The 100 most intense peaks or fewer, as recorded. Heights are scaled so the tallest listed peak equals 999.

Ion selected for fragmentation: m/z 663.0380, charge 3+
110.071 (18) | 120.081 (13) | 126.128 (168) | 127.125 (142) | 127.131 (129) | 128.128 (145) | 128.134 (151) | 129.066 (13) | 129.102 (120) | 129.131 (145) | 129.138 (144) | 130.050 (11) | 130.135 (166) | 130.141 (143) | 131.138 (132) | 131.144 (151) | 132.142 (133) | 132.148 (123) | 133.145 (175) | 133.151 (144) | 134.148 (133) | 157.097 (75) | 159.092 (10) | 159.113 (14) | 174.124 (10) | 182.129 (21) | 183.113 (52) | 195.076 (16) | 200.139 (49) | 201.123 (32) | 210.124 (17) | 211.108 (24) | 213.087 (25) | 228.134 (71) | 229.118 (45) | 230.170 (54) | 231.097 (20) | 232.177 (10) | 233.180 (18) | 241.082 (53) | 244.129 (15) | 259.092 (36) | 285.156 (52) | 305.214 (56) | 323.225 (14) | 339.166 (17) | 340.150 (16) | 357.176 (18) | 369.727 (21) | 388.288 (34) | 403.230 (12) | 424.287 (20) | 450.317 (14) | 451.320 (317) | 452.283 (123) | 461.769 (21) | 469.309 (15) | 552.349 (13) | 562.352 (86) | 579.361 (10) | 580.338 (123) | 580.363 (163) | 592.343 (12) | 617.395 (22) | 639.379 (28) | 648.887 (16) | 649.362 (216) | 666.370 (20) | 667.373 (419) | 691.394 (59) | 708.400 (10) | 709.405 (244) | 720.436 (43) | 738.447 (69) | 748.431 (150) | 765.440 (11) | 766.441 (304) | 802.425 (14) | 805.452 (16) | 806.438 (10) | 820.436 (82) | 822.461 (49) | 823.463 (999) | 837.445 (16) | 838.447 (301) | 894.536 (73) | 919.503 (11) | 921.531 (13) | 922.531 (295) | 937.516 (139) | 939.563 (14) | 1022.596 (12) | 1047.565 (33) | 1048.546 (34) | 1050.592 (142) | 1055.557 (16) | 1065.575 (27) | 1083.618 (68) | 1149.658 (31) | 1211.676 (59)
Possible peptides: {"[TMTpro]-FQSVGVQVEEEK[TMTpro]": 0.99}
Modifications: a TMTpro tag on the N-terminus and a TMTpro tag on K12
Chemical formula: C76[13C]14H145N17[15N]4O28
Mass error: +0.1 ppm
Share of listed intensity explained: 90%
Taxon: Rattus norvegicus
Measured neutral mass: 1986.092 Da
Residues whose order the peaks leave open: none
Annotated peaks: 451.320 is y1, 580.363 is y2, 709.405 is y3, 838.447 is y4, 937.516 is y5, 1065.575 is y6, 452.283 is b1, 580.338 is b2, 667.373 is b3, 766.441 is b4, 823.463 is b5, 922.531 is b6, 1050.592 is b7, 1149.658 is b8, 562.352 is y2-18, 691.394 is y3-18, 820.436 is y4-18, 919.503 is y5-18, 1047.565 is y6-18, 1048.546 is y6-17, 649.362 is b3-18, 748.431 is b4-18, 805.452 is b5-18, 806.438 is b5-17, 424.287 is a1, 552.349 is a2, 639.379 is a3, 738.447 is a4, 894.536 is a6, 1022.596 is a7, 129.102 is int VG-28, 157.097 is int VG, 200.139 is int VQ-28, 201.123 is int VE-28, 211.108 is int VE-18, 228.134 is int VQ, 229.118 is int VE, 231.097 is int EE-28, 241.082 is int EE-18, 244.129 is int SVG, 259.092 is int EE, 285.156 is int GVQ, 339.166 is int QVE-18, 357.176 is int QVE, 120.081 is imm F, 305.214 is intact tag, 126.128 is reporter ion, 127.125 is reporter ion, 127.131 is reporter ion, 128.128 is reporter ion, 128.134 is reporter ion, 129.131 is reporter ion, 129.138 is reporter ion, 130.135 is reporter ion, 130.141 is reporter ion, 131.138 is reporter ion, 131.144 is reporter ion, 132.142 is reporter ion, 132.148 is reporter ion, 133.145 is reporter ion, 133.151 is reporter ion, 134.148 is reporter ion

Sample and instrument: The origin of the sample is Rattus norvegicus. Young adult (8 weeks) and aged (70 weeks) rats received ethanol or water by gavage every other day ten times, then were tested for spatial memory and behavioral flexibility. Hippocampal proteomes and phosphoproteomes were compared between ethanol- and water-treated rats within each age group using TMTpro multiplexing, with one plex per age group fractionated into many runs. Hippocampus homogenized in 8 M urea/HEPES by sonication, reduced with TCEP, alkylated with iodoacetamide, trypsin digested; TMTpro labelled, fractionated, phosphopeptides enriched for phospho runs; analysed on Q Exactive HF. Sample details: material: hippocampus; time: young adult (8 weeks old at start); tmt mix: ethanol gavage and water gavage rats; fraction: 24. Digestion: trypsin. Instrument = Q Exactive HF.